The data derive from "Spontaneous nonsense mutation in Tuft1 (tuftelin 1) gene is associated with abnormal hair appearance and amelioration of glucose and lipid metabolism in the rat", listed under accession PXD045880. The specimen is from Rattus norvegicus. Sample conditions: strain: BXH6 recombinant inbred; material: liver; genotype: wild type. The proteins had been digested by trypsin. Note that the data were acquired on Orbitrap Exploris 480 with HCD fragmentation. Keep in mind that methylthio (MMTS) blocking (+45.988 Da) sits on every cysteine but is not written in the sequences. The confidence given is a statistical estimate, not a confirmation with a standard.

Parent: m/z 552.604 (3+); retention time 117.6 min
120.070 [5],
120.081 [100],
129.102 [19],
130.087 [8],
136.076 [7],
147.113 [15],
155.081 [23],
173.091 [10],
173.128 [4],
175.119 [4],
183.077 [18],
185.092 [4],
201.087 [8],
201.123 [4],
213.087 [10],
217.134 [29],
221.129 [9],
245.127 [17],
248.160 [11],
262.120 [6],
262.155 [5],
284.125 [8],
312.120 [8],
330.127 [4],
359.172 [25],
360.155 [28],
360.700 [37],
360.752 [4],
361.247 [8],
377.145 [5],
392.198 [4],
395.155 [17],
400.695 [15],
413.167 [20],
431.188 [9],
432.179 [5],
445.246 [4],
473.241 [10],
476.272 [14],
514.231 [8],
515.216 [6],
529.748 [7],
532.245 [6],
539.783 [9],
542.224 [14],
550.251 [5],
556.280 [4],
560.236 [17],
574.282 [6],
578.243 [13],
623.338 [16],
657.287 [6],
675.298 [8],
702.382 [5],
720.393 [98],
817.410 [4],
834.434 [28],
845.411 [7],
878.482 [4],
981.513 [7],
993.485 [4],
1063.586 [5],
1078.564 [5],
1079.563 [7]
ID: EAETFPFNPFDLTK
Certainty: almost certain, 99%
Modifications: none
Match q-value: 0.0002
From protein: Catalase (Cat, P04762)
Location: 288-301
Protein's organism: Rattus norvegicus
Fragment assignments:
immonium F: 120.08
y1-H2O: 129.10
y1-NH3: 130.09
y1: 147.11
a2: 173.09
b2-H2O: 183.08
b2: 201.09
internal FP-CO: 217.13
internal FP: 245.13
y2: 248.16
internal FN: 262.12
b3-H2O: 312.12
b3: 330.13
internal PFN: 359.17
internal PFD: 360.16
y6^2: 360.70
y3: 361.25
internal FPF: 392.20
b4-H2O: 413.17
internal PFDL: 473.24
y4: 476.27
y9^2: 539.78
a5: 550.25
b5-H2O: 560.24
internal PFDLT: 574.28
b5: 578.24
y5: 623.34
b6-H2O: 657.29
b6: 675.30
y6-H2O: 702.38
y6: 720.39
y7-NH3: 817.41
y7: 834.43
y8: 981.51
y9: 1078.56